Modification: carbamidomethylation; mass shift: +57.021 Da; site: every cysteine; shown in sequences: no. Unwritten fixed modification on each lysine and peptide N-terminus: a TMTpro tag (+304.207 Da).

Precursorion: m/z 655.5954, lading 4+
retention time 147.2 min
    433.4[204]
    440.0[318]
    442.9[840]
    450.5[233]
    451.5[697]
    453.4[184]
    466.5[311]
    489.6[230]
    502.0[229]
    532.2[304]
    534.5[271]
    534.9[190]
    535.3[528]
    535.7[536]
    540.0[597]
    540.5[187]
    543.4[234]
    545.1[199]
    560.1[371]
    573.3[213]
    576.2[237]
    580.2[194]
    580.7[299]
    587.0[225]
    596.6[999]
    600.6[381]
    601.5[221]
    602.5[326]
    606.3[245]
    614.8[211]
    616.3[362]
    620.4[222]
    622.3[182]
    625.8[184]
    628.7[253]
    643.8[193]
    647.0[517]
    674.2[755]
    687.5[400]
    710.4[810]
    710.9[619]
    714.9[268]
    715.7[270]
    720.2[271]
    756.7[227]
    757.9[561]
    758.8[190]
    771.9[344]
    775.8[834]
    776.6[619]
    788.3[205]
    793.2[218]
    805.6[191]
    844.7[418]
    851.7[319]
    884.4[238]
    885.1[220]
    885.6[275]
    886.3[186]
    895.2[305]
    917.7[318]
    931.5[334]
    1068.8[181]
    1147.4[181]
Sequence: VVLAEDFLDIMGQPINPQCR (confidence 0.90)
Modified residues: only the fixed ones
Formula: C109[13C]7H188N28[15N]2O34S2
Theoretical neutral mass: 2618.3521 Da
Species: Mus musculus
Neutral mass: 2618.352 Da
Specificity: one end was not made by the enzyme
Order not fixed by the main ion series: V1-A4, E5-D6, F7-L8, D9-I10, G12-Q13, P14-I15, P17-R20
What each peak is: 560.1: y(4) | 600.6: y(10)(2+) | 674.2: y(5) | 687.5: b(4) | 710.4: b(10)(2+) | 714.9: y(12)(2+) | 775.8: b(11)(2+) | 844.7: y(14)(2+) | 884.4: y(7) | 931.5: b(6)

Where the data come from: Species of origin: Mus musculus. Recorded for this sample: material: retina; mixed conditions: nine mouse strains at 4, 12 and 18 months, both sexes, plus pooled carrier channel. The digesting enzyme was trypsin. The mass spectrometer used was Orbitrap Eclipse, with CID as the fragmentation method. Expect fragment mass errors of up to 0.5 m/z.